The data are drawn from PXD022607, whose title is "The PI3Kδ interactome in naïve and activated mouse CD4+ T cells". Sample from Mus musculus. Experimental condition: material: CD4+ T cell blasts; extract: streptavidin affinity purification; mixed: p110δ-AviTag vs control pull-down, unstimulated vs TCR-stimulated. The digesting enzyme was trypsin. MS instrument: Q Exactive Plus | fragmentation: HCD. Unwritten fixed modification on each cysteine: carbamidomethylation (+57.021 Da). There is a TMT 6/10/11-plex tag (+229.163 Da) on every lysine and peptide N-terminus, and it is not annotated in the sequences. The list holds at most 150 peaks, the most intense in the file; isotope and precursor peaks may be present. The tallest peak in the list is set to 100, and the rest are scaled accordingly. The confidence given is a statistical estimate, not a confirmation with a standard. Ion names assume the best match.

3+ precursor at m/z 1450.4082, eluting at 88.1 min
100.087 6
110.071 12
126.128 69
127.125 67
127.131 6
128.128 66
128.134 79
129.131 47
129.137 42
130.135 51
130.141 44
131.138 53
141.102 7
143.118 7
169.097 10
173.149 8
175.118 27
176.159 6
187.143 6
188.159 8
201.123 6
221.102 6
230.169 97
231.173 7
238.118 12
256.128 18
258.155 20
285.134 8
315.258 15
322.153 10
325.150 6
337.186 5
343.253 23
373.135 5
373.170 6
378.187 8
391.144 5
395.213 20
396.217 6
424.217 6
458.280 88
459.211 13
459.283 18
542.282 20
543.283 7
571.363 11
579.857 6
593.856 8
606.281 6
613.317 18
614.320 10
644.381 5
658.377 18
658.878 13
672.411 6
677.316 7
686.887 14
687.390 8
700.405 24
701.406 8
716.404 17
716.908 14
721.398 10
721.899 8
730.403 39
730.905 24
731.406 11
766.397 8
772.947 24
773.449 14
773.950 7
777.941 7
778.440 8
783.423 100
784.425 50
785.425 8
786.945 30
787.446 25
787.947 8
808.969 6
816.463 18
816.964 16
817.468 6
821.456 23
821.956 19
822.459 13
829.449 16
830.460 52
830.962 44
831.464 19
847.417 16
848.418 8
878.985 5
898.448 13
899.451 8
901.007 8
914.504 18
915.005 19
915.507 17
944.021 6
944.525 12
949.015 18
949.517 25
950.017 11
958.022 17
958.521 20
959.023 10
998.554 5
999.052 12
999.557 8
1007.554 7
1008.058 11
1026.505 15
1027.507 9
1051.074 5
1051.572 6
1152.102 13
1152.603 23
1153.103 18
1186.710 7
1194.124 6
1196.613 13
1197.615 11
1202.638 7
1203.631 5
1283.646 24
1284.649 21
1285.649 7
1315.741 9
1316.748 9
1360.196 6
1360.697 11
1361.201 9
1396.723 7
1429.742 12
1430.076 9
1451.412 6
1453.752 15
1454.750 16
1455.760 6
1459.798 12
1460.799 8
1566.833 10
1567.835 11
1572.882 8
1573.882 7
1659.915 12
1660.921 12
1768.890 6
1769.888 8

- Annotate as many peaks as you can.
  175.118 (y1+); 322.153 (y2+); 459.211 (y3+); 606.281 (y4+); 677.316 (y5+); 847.417 (y7+); 424.217 (y7++); 343.253 (b1+); 458.280 (b2+); 571.363 (b3+); 700.405 (b4+); 829.449 (b5+); 1186.710 (b6+); 593.856 (b6++); 1315.741 (b7+); 658.377 (b7++); 686.887 (b8++); 1459.798 (b9+); 730.403 (b9++); 1572.882 (b10+); 786.945 (b10++); 1659.915 (b11+); 830.460 (b11++); 878.985 (b12++); 914.504 (b13++); 958.022 (b14++); 1007.554 (b15++); 1051.074 (b16++); 1152.102 (b18++); 1360.196 (b22++); 258.155 (y2-CH4SO+); 395.213 (y3-CH4SO+); 542.282 (y4-CH4SO+); 613.317 (y5-CH4SO+); 783.423 (y7-CH4SO+); 898.448 (y8-CH4SO+); 1026.505 (y9-CH4SO+); 1196.613 (y11-CH4SO+); 1283.646 (y12-CH4SO+); 1396.723 (y13-CH4SO+); 1453.752 (y14-CH4SO+); 1566.833 (y15-CH4SO+); 1768.890 (y17-CH4SO+); 721.398 (b9-H2O++); 777.941 (b10-H2O++); 821.456 (b11-H2O++); 949.015 (b14-H2O++); 949.517 (b14-NH3++); 998.554 (b15-H2O++); 315.258 (a1+); 672.411 (a4+); 141.102 (int(PA-CO)); 169.097 (int(PA)); 201.123 (int(SL)); 238.118 (int(SPA-H2O)); 256.128 (int(SPA)); 285.134 (int(FH)); 373.170 (int(SDLG)); 391.144 (int(SSDT)); 110.071 (imm(H)); 230.169 (cleaved tag); 126.128 (reporter ion); 127.125 (reporter ion); 127.131 (reporter ion); 128.128 (reporter ion); 128.134 (reporter ion); 129.131 (reporter ion); 129.137 (reporter ion); 130.135 (reporter ion); 130.141 (reporter ion); 131.138 (reporter ion); 231.173 (cleaved tag 13C); 396.217 (y3-CH4SO+ 13C); 459.283 (b2+ 13C); 543.283 (y4-CH4SO+ 13C); 614.320 (y5-CH4SO+ 13C); 658.878 (b7++ 13C); 687.390 (b8++ 13C); 701.406 (b4+ 13C); 721.899 (b9-H2O++ 13C); 730.905 (b9++ 13C); 731.406 (b9++ 13C2); 778.440 (b10-H2O++ 13C); 784.425 (y7-CH4SO+ 13C); 785.425 (y7-CH4SO+ 13C2); 787.446 (b10++ 13C); 787.947 (b10++ 13C2); 821.956 (b11-H2O++ 13C); 822.459 (b11-H2O++ 13C2); 830.962 (b11++ 13C); 831.464 (b11++ 13C2); 848.418 (y7+ 13C); 899.451 (y8-CH4SO+ 13C); 915.005 (b13++ 13C); 915.507 (b13++ 13C2); 950.017 (b14-NH3++ 13C); 958.521 (b14++ 13C); 959.023 (b14++ 13C2); 999.052 (b15-H2O++ 13C); 999.557 (b15-H2O++ 13C2); 1008.058 (b15++ 13C); 1027.507 (y9-CH4SO+ 13C); 1051.572 (b16++ 13C); 1152.603 (b18++ 13C); 1153.103 (b18++ 13C2); 1197.615 (y11-CH4SO+ 13C); 1284.649 (y12-CH4SO+ 13C); 1285.649 (y12-CH4SO+ 13C2); 1316.748 (b7+ 13C); 1360.697 (b22++ 13C); 1361.201 (b22++ 13C2); 1454.750 (y14-CH4SO+ 13C); 1455.760 (y14-CH4SO+ 13C2); 1460.799 (b9+ 13C); 1567.835 (y15-CH4SO+ 13C); 1573.882 (b10+ 13C); 1660.921 (b11+ 13C); 1769.888 (y17-CH4SO+ 13C)

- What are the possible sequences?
  LDLEEKEGSLSPASVSSDTLSDLGISGLQDGLAFHM[Oxidation]R
Certainty: 0.99

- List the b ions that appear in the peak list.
  b1, b2, b3, b4, b5, b6, b7, b8, b9, b10, b11, b12, b13, b14, b15, b16, b18 and b22.

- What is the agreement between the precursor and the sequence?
  Calculated m/z 1450.4123 implies an error of -2.8 ppm.

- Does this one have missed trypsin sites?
  n = 1; after K6.

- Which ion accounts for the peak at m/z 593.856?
  At m/z 593.856: b6++, corresponding to the first 6 residues (LDLEEK), charge 2+.